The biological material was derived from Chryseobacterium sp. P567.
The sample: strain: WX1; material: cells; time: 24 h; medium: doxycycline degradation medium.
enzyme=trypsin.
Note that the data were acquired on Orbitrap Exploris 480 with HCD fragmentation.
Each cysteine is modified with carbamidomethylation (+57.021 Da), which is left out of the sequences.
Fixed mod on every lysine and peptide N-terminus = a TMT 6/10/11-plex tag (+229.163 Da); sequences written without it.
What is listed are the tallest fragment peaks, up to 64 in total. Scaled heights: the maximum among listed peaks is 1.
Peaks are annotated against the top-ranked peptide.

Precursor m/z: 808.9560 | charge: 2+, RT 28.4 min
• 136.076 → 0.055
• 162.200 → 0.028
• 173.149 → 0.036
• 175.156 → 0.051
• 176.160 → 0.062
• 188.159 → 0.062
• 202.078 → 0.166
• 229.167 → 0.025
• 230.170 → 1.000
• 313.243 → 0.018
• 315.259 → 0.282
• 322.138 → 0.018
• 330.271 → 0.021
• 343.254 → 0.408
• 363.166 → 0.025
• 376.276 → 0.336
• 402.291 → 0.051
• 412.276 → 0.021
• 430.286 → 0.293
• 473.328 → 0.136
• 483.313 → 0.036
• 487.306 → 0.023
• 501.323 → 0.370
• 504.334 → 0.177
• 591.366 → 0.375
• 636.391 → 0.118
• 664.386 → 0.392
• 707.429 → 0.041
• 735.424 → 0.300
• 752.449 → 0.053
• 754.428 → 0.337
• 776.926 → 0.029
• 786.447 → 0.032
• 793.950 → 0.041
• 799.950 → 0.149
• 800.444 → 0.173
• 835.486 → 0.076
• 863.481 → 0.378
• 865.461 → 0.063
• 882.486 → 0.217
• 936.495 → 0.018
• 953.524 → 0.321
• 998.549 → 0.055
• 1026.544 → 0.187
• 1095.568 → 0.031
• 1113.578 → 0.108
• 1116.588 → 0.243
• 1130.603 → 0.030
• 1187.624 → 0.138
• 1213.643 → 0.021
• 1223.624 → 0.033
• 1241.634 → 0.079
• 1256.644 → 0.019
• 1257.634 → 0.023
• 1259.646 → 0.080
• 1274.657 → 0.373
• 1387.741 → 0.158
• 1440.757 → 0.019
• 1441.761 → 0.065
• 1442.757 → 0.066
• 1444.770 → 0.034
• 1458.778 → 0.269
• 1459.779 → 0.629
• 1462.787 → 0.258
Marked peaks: y1 +K (376.28) | y2 +Q (504.33) | y3 +S (591.37) | y4 +Y (754.43) | y5 +Q (882.49) | y6 +A (953.52) | y7 +Y (1116.59) | y8 +A (1187.62) | y9 +S (1274.66) | b1 +L (343.25) | b2 +S (430.29) | b3 +A (501.32) | b4 +Y (664.39) | b5 +A (735.42) | b6 +Q (863.48) | b7 +Y (1026.54) | b8 +S (1113.58) | b9 +Q (1241.63) | y2-NH3 (487.31) | y5-NH3 (865.46) | y6-NH3 (936.50) | y9-H2O (1256.64) | y9-NH3 (1257.63) | b2-H2O (412.28) | b3-H2O (483.31) | b8-H2O (1095.57) | b9-H2O (1223.62) | a1 (315.26) | a2 (402.29) | a3 (473.33) | a4 (636.39) | a5 (707.43) | a6 (835.49) | a7 (998.55) | a9 (1213.64) | prec-H2O^2+ (799.95) | prec-NH3^2+ (800.44) | int SAY (322.14) | int YAQ (363.17) | immonium Y (136.08) | cleaved tag (230.17)
Interpretation: LSAYAQYSQK
Confidence: secure
PTMs: only the fixed ones; Monoisotopic mass: 1615.8976 Da; Bond coverage: 9 of 9; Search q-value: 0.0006; Measured neutral mass: 1615.897 Da; Residues whose order the peaks leave open: none